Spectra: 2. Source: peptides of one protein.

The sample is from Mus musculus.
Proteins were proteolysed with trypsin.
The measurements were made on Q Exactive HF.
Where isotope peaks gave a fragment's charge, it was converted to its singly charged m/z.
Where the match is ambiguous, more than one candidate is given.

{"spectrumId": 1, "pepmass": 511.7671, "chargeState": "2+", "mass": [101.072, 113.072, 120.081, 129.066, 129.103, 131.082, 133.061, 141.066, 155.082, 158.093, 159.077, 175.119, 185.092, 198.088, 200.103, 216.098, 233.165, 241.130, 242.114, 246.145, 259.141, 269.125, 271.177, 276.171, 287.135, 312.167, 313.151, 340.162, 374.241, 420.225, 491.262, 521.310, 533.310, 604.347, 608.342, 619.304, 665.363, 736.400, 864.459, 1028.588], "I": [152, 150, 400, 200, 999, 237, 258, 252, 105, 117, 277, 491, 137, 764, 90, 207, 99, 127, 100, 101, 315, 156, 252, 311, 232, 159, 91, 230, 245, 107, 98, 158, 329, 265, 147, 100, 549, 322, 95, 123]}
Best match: GTGAAGSFKLN (secure)
Matched peaks: 133.061 = y1 | 246.145 = y2 | 374.241 = y3 | 521.310 = y4 | 608.342 = y5 | 665.363 = y6 | 736.400 = y7 | 864.459 = y9 | 159.077 = b2 | 216.098 = b3 | 287.135 = b4 | 141.066 = b2-H2O | 198.088 = b3-H2O | 269.125 = b4-H2O | 340.162 = b5-H2O | 131.082 = a2 | 259.141 = a4 | 101.072 = internal GA-CO | 129.066 = internal GA | 200.103 = internal GAA | 276.171 = internal FK | 420.225 = internal GSFK | 120.081 = immonium F

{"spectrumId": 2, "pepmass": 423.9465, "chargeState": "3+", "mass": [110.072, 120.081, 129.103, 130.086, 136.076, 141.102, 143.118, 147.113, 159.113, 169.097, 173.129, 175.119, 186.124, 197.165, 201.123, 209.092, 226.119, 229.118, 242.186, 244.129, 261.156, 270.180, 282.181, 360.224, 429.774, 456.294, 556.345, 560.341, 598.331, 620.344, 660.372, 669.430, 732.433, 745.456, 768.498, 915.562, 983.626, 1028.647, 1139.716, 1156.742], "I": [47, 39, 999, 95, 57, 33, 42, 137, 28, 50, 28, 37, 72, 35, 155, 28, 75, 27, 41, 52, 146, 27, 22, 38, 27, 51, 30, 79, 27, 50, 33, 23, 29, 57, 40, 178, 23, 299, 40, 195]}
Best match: IKLGLK(+57.02)SLVNK (probable)
Matched peaks: 147.113 = y1 | 261.156 = y2 | 360.224 = y3 | 560.341 = y5 | 745.456 = y6 | 429.774 = y7++ | 915.562 = y8 | 1028.647 = y9 | 1156.742 = y10 | 242.186 = b2 | 129.103 = y1-H2O | 130.086 = y1-NH3 | 244.129 = y2-NH3 | 1139.716 = y10-NH3

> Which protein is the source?
Histone H1.1 (H1-1, P43275).

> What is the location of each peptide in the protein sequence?
IKLGLKSLVNK (82-92), GTGAAGSFKLN (100-110).

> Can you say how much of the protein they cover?
The peptides cover 22 of the 213 residues, i.e. 10%.